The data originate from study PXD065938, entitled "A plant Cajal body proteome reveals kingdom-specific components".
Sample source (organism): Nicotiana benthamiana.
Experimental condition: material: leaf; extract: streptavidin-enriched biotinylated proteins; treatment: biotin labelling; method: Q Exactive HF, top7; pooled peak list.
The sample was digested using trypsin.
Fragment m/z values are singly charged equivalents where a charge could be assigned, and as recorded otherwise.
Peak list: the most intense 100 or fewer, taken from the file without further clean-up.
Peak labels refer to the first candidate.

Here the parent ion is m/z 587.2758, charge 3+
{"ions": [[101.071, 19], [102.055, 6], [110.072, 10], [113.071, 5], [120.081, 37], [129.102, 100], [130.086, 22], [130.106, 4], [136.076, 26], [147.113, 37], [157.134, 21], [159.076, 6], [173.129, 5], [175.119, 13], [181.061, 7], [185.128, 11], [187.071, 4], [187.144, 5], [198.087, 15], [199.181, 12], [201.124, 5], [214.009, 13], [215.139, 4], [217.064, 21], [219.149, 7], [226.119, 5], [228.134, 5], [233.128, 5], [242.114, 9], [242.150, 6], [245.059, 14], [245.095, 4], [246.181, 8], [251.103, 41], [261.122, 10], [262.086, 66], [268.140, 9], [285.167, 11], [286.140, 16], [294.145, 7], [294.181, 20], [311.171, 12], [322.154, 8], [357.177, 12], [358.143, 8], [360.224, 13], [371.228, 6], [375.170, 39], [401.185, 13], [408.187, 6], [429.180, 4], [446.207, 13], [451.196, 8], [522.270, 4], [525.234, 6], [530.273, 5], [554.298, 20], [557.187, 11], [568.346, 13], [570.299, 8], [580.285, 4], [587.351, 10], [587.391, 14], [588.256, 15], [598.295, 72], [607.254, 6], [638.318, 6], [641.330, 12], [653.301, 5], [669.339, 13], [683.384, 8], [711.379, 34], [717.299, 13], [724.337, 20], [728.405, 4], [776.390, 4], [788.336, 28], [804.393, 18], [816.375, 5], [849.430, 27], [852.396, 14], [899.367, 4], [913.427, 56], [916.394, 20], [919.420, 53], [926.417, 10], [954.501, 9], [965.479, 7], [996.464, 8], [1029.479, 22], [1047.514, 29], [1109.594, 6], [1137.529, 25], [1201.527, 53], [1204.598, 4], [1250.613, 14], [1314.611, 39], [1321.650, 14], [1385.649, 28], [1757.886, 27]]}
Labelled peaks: 175.119 y1 | 322.154 y2 | 451.196 y3 | 717.299 y5 | 788.336 y6 | 916.394 y7 | 1029.479 y8 | 1201.527 y10 | 1314.611 y11 | 1385.649 y12 | 262.086 b2 | 375.170 b3 | 446.207 b4 | 653.301 y5-CH4SO | 724.337 y6-CH4SO | 852.396 y7-CH4SO | 899.367 y7-NH3 | 965.479 y8-CH4SO | 1137.529 y10-CH4SO | 1250.613 y11-CH4SO | 1321.650 y12-CH4SO | 198.087 b2-CH4SO | 245.059 b2-NH3 | 311.171 b3-CH4SO | 358.143 b3-NH3 | 429.180 b4-NH3 | 242.150 internal AIG | 286.140 internal IGD | 357.177 internal DIQ | 101.071 Imm-Q | 102.055 Imm-E | 110.072 Imm-H
Assignment: M(+15.99)NLAIGDIQAEHEM(+15.99)R (99%)
Molecular formula: C71H118N22O26S2; Calculated mass: 1758.8029 Da; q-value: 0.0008; Order not fixed by the main ion series: M1-N2, G6-D7, E11-H12